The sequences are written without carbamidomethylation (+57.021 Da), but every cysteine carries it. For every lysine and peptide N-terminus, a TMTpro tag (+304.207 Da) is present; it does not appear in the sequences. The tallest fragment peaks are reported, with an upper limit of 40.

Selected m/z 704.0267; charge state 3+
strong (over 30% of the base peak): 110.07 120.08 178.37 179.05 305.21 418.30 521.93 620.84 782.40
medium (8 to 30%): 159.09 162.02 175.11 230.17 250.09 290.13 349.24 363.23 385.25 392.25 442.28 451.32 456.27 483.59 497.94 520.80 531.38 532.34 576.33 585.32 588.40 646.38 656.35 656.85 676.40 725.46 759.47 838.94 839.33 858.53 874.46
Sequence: LLGHWEEAAHDLALAC 99%
Mods: only the fixed ones | Elemental formula: C88[13C]7H145N23[15N]2O27S | Cleavages seen: 14 of 15 | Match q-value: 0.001 | Protein match: Hsc70-interacting protein (St13, Q99L47) | Protein's organism: Mus musculus | Observed mass: 2109.058 Da
Fragment assignments: 179.05 = y1, 250.09 = y2, 418.30 = b1, 531.38 = b2, 588.40 = b3, 725.46 = b4, 363.23 = b4 2+, 456.27 = b5 2+, 520.80 = b6 2+, 585.32 = b7 2+, 620.84 = b8 2+, 656.35 = b9 2+, 782.40 = b11 2+, 838.94 = b12 2+, 874.46 = b13 2+, 110.07 = H immonium, 159.09 = W immonium, 305.21 = whole tag, 656.85 = b9 2+ iso1

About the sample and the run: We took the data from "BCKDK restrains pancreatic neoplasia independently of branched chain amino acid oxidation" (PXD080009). Organism of origin: Mus musculus. Sample details: material: pancreas tissue; extract: phosphopeptide enrichment (Fe-NTA). The sample was digested using trypsin. MS instrument: Orbitrap Fusion Lumos | fragmentation: HCD.